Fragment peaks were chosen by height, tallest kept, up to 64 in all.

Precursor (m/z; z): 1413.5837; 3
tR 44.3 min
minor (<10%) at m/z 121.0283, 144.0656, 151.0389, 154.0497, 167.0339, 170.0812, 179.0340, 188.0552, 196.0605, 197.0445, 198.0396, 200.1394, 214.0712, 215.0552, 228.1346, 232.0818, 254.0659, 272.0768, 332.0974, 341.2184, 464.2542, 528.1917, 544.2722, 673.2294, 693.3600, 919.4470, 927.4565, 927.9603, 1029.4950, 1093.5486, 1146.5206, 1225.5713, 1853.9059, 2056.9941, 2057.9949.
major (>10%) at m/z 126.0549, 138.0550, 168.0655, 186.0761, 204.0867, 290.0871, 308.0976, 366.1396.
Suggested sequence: NLINDYVSNQTQGM(ox)IK, glycosylated (about 2385 Da of glycan, composition uncertain)
Estimated confidence: 0.90
Precursor neutral mass: 4237.729 Da
Explained peaks: 464.2542 y4, 693.3600 y6, 228.1346 b2, 341.2184 b3, 919.4470 b8, 200.1394 a2, 138.0550 ox HexNAc fragment, 144.0656 ox HexNAc fragment, 168.0655 ox HexNAc-2H2O, 186.0761 ox HexNAc-H2O, 204.0867 ox HexNAc, 366.1396 ox HexHexNAc, 528.1917 ox Hex2HexNAc, 927.4565 Y0 2+, 1853.9059 Y0, 2056.9941 Y1, 927.9603 Y0 2+ isotope, 2057.9949 Y1 isotope

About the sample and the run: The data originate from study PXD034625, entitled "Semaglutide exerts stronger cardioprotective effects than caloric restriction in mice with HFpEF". The sample originates from Mus musculus. Conditions of this sample: material: blood plasma. The digest was prepared with trypsin. For these spectra the fragmentation method was HCD.